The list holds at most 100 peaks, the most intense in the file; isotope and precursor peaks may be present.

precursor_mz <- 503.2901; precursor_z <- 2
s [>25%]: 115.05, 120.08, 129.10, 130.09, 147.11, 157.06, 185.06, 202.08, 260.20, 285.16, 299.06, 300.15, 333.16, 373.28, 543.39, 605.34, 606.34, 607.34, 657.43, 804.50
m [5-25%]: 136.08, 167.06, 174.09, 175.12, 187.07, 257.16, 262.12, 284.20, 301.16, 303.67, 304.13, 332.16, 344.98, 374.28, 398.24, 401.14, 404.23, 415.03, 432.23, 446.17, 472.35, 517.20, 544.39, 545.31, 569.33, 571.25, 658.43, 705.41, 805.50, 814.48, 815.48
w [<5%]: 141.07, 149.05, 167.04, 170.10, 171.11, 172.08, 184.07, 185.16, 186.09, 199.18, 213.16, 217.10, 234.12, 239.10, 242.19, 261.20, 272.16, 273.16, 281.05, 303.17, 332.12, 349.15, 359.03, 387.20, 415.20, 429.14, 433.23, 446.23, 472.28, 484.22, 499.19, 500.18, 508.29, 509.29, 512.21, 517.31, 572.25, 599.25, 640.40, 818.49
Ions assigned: 120.08 F immonium; 129.10 y_1-18; 130.09 y_1-17; 147.11 y_1; 171.11 internal AV; 174.09 a_2; 184.07 b_2-18; 185.06 b_2-17; 185.16 internal VI-28; 186.09 internal NA; 202.08 b_2; 213.16 internal VI; 234.12 internal NF-28; 242.19 y_2-18; 260.20 y_2; 261.20 y_2+i; 262.12 internal NF; 284.20 internal AVI; 285.16 internal NAV; 332.12 b_3-17; 333.16 internal FNA; 349.15 b_3; 373.28 y_3; 374.28 y_3+i; 398.24 internal NAVI; 432.23 internal FNAV; 433.23 internal FNAV+i; 446.17 b_4-17; 472.35 y_4; 517.20 b_5-17; 543.39 y_5; 544.39 y_5+i; 640.40 y_6-17; 657.43 y_6; 804.50 y_7; 805.50 y_7+i
Sequence: SNFNAVILK
Certainty: 99%
Monoisotopic mass: 1004.5655 Da; Mass error: +0.2 ppm; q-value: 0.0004; Order not fixed by the main ion series: S1-N2

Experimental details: Proteins were subjected to digestion with trypsin. Analysis was carried out on Q Exactive.